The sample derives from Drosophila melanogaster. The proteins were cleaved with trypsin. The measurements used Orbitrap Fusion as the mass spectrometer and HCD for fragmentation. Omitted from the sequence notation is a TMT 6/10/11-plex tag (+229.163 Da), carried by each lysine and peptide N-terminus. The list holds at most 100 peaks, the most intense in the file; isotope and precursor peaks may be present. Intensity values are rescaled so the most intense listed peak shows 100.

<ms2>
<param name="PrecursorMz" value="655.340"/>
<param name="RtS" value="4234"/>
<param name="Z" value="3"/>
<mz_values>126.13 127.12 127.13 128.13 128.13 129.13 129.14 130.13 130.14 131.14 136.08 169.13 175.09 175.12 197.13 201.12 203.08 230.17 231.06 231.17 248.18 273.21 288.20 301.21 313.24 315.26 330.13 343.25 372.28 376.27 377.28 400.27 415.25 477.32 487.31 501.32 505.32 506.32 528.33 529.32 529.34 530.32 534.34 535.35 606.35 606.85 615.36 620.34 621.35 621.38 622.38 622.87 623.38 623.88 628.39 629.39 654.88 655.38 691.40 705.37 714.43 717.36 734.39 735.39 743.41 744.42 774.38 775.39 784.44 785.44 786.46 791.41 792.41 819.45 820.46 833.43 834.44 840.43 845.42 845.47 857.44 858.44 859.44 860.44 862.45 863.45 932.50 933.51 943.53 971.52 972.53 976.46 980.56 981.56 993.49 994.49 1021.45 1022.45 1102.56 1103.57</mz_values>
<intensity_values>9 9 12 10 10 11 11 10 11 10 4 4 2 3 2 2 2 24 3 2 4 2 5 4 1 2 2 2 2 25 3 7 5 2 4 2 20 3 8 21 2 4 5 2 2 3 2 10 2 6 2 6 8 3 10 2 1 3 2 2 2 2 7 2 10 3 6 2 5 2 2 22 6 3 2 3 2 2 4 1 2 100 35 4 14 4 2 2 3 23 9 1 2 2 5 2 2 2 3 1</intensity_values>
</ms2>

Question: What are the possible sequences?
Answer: AVEVDDIMAGNDEK - 99%

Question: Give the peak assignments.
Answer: 376.27 is y1, 505.32 is y2, 620.34 is y3, 734.39 is y4, 791.41 is y5, 862.45 is y6, 993.49 is y7, 301.21 is b1, 400.27 is b2, 529.32 is b3, 628.39 is b4, 743.41 is b5, 858.44 is b6, 971.52 is b7, 1102.56 is b8, 487.31 is y2-H2O, 717.36 is y4-NH3, 774.38 is y5-NH3, 845.42 is y6-NH3, 976.46 is y7-NH3, 840.43 is b6-H2O, 273.21 is a1, 372.28 is a2, 501.32 is a3, 943.53 is a7, 175.09 is internal MA-CO, 203.08 is internal MA, 231.06 is internal DD, 330.13 is internal VDD, 230.17 is cleaved tag, 126.13 is tag reporter, 127.12 is tag reporter, 127.13 is tag reporter, 128.13 is tag reporter, 128.13 is tag reporter, 129.13 is tag reporter, 129.14 is tag reporter, 130.13 is tag reporter, 130.14 is tag reporter, 131.14 is tag reporter, 231.17 is cleaved tag iso1, 377.28 is y1 iso1, 506.32 is y2 iso1, 530.32 is b3 iso1, 621.35 is y3 iso1, 629.39 is b4 iso1, 735.39 is y4 iso1, 744.42 is b5 iso1, 775.39 is y5-NH3 iso1, 792.41 is y5 iso1, 859.44 is b6 iso1, 860.44 is b6 iso2, 863.45 is y6 iso1, 972.53 is b7 iso1, 994.49 is y7 iso1, 1103.57 is b8 iso1

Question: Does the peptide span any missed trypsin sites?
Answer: None were missed.

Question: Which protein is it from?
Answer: GH08712p (Snr1, Q24090), residues 78 to 91.